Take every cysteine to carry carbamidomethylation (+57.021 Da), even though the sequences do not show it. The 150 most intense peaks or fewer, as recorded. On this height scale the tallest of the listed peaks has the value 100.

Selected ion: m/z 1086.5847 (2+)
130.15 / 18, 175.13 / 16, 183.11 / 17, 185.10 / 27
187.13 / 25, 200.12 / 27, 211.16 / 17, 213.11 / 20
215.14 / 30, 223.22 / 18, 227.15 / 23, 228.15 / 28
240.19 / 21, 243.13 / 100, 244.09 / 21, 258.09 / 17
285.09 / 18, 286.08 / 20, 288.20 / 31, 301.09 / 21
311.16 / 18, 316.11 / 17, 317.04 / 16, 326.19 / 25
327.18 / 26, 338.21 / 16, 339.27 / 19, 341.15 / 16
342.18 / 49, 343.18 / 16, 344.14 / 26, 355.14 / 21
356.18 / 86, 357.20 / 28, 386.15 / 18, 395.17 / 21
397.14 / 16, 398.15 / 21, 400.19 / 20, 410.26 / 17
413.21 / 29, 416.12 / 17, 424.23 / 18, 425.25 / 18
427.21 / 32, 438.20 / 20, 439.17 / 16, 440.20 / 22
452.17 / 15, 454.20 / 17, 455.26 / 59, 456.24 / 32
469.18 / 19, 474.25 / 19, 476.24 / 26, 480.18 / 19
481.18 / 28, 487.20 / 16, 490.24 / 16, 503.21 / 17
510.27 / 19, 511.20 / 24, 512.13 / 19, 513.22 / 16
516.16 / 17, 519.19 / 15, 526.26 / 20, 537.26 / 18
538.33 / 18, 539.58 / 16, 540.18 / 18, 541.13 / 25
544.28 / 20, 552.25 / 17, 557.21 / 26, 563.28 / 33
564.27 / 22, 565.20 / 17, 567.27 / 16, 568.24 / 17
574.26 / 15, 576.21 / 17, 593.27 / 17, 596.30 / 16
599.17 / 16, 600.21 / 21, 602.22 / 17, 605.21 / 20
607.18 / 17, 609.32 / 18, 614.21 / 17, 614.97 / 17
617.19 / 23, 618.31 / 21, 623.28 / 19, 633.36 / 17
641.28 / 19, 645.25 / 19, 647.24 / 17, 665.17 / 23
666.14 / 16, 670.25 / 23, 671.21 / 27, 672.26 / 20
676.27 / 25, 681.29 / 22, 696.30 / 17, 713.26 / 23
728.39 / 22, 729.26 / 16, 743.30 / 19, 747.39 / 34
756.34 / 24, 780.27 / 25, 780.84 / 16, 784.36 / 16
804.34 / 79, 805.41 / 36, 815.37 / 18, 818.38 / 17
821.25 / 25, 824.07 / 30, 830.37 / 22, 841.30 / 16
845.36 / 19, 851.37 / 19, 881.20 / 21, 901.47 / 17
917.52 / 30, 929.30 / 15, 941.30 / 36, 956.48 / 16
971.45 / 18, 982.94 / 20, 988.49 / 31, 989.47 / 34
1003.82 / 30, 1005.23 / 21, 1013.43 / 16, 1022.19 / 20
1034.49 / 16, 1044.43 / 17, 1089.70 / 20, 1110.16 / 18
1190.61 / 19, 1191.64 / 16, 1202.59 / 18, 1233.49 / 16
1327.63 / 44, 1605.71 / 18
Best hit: IELVIANNDAMALGALSSLEK (almost certain)
Molecular formula: C94H162N24O32S; Error: +1.9 ppm; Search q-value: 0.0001; Organism: Trichodesmium erythraeum; Precursor neutral mass: 2171.155 Da; Residues whose order the peaks leave open: I1-E2, A6-D9, A10-M11, S18-K21
Peak identities: 215.14: a2, 243.13: b2, 258.09: y2-H2O, 338.21: b3-H2O, 356.18: b3, 357.20: b3 isotope, 427.21: a4, 455.26: b4, 476.24: y4, 563.28: y5, 568.24: b5, 676.27: y6, 747.39: y7, 804.34: y8, 805.41: y8 isotope, 917.52: y9, 988.49: y10, 1190.61: y12, 1191.64: y12 isotope

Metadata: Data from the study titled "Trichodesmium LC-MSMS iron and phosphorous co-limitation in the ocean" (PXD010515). Sample: Trichodesmium erythraeum IMS101. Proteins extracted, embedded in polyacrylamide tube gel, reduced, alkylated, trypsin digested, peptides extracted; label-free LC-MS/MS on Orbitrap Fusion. The sample: strain: IMS101. Cleaved with trypsin. Instrument for these spectra: Orbitrap Fusion. Low-resolution MS/MS; allow 0.5 m/z on fragment masses.